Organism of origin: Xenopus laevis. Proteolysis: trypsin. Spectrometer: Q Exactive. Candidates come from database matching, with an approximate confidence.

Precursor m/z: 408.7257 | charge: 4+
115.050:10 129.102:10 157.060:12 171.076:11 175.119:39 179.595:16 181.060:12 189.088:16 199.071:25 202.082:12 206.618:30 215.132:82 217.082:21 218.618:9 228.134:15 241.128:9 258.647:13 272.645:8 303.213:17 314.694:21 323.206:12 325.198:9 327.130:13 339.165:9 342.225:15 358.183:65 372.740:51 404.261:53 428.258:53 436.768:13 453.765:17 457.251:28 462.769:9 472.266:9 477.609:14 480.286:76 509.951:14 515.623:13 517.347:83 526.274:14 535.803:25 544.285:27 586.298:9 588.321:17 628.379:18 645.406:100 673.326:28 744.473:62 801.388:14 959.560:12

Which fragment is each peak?
y1	175.119
b3^2	179.595
int SE-28	189.088
int SE-18	199.071
b2	202.082
int SE	217.082
int QV	228.134
b5^2	272.645
y2	303.213
y5-17^2	314.694
y5^2	323.206
b3	358.183
y6^2	372.740
y3	404.261
y7-17^2	428.258
y7^2	436.768
b4	457.251
y12^3	477.609
y8^2	480.286
y13^3	515.623
y4	517.347
b5-18	526.274
y9-18^2	535.803
b5	544.285
y10^2	588.321
y5-17	628.379
y5	645.406
b6	673.326
y6	744.473
y8	959.560

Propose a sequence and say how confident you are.
#1 SNRVSESQVQLTKR 99%

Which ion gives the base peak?
That peak, m/z 645.406, is y5: the last 5 residues (QLTKR), charge 1+.

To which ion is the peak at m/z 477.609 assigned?
What appears at m/z 477.609 is y12^3, namely the last 12 residues (RVSESQVQLTKR), charge 3+.

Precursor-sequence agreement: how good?
The computed m/z is 408.7260; the error is therefore -0.8 ppm.

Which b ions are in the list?
b2, b3, b4, b5 and b6.